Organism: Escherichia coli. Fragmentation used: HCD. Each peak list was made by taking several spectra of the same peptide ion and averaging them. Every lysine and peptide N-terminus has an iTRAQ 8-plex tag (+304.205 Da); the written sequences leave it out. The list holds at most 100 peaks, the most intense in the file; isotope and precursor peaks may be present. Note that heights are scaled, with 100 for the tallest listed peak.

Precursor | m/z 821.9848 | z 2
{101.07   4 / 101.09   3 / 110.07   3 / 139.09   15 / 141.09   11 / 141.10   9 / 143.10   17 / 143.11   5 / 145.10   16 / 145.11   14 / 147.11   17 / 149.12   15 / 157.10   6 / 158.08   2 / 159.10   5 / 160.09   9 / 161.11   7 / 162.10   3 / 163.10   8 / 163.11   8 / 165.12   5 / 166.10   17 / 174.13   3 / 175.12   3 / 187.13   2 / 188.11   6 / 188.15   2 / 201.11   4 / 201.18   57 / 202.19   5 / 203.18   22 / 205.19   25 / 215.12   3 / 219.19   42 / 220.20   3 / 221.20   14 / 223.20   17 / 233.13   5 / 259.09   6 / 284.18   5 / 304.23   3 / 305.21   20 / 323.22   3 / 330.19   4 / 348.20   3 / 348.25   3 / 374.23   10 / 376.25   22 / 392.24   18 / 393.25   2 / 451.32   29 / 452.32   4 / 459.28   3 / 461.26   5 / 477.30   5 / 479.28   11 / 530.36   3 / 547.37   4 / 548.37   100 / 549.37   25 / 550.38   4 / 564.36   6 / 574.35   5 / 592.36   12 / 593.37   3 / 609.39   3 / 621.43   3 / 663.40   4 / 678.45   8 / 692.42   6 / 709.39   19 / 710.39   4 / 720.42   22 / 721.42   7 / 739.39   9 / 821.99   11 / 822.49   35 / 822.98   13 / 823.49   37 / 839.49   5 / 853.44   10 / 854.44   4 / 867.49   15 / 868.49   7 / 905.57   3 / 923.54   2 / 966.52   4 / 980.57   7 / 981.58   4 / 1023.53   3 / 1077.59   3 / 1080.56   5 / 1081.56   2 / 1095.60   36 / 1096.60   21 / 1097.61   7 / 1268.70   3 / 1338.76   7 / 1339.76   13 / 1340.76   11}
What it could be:
1. SSLQFIDPK	99%
Theoretical neutral mass: 1641.9551 Da
Explained intensity: 37%
Bonds covered: 8 of 8
Species: Escherichia coli
Order taken from the database: none
Ions assigned: 548.37 [y2], 1095.60 [b7], 451.32 [y1], 549.37 [y2 isotope], 720.42 [b4], 1096.60 [b7 isotope], 305.21 [intact tag], 392.24 [b1], 867.49 [b5], 592.36 [b3], 479.28 [b2], 821.99 [prec++], 721.42 [b4 isotope], 1097.61 [b7 2nd isotope], 980.57 [b6], 868.49 [b5 isotope], 692.42 [a4], 564.36 [a3], 839.49 [a5], 574.35 [b3-H2O], 550.38 [y2 2nd isotope], 452.32 [y1 isotope], 981.58 [b6 isotope], 101.07 [immonium Q], 663.40 [y3], 593.37 [b3 isotope], 530.36 [y2-H2O], 1077.59 [b7-H2O], 393.25 [b1 isotope], 923.54 [y5]